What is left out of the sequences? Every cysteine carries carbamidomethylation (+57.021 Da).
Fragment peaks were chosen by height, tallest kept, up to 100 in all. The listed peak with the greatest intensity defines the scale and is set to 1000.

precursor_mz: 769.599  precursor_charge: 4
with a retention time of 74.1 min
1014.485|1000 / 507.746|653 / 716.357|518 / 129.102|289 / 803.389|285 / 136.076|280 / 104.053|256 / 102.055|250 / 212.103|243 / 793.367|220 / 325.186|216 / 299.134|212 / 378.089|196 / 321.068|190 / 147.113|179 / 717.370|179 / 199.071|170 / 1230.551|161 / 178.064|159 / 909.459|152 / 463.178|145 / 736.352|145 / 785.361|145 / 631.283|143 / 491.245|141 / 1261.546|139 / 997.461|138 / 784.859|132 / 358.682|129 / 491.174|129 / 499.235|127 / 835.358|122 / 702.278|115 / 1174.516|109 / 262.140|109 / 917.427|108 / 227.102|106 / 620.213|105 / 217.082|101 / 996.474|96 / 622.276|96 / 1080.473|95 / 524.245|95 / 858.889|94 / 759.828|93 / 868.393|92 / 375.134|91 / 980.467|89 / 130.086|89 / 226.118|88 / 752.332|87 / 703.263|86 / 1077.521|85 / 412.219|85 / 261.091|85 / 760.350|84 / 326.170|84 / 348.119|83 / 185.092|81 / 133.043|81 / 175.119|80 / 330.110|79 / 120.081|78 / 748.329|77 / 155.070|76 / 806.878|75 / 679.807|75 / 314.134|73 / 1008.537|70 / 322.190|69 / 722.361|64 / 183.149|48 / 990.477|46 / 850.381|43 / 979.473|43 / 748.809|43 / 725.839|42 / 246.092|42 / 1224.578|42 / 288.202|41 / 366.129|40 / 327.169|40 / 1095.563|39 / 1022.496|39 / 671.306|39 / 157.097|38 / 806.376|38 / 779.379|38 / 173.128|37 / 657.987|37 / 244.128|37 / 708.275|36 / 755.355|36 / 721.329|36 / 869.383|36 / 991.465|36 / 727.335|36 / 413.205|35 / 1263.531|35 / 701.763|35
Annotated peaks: 147.113 = y1; 262.140 = y2; 491.245 = y4; 716.357 = y6; 358.682 = y6++; 803.389 = y7; 917.427 = y8; 1014.485 = y9; 507.746 = y9++; 1230.551 = y11; 321.068 = b2; 378.089 = b3; 491.174 = b4; 620.213 = b5; 1174.516 = b10; 1261.546 = b11; 631.283 = b11++; 679.807 = b12++; 736.352 = b13++; 793.367 = b14++; 858.889 = b15++; 129.102 = y1-H2O; 130.086 = y1-NH3; 244.128 = y2-H2O; 996.474 = y9-H2O; 997.461 = y9-NH3; 499.235 = y9-NH3++; 622.276 = b11-H2O++; 727.335 = b13-H2O++; 784.859 = b14-NH3++; 850.381 = b15-NH3++; 133.043 = a1; 463.178 = a4; 157.097 = internal SP-CO; 185.092 = internal SP; 199.071 = internal ES-H2O; 212.103 = internal PN; 217.082 = internal ES; 226.118 = internal PQ; 227.102 = internal PE; 246.092 = internal NM; 261.091 = internal ME; 299.134 = internal PNS; 314.134 = internal SEP; 325.186 = internal PLN; 326.170 = internal PEV; 330.110 = internal MES-H2O; 348.119 = internal MES; 375.134 = internal NME; 412.219 = internal SPLN; 413.205 = internal PEVS; 524.245 = internal PNSPQ; 102.055 = imm(E); 104.053 = imm(M); 785.361 = b14-NH3++ 13C
Possible identities:
* CCGLETKPEVSPLNMESEPNSPQTQDK - 99%
Mods: only the fixed ones
Formula: C125H203N35O49S3
Calculated monoisotopic mass: 3074.3631 Da
Intensity explained: 73%
Measured neutral mass: 3074.367 Da

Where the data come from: Organism: Homo sapiens. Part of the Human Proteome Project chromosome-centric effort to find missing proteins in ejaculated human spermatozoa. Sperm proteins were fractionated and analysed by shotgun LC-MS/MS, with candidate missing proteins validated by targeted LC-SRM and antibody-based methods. The sample: material: ejaculated spermatozoa. Protein digestion was performed with trypsin. Ion dissociation was performed by HCD.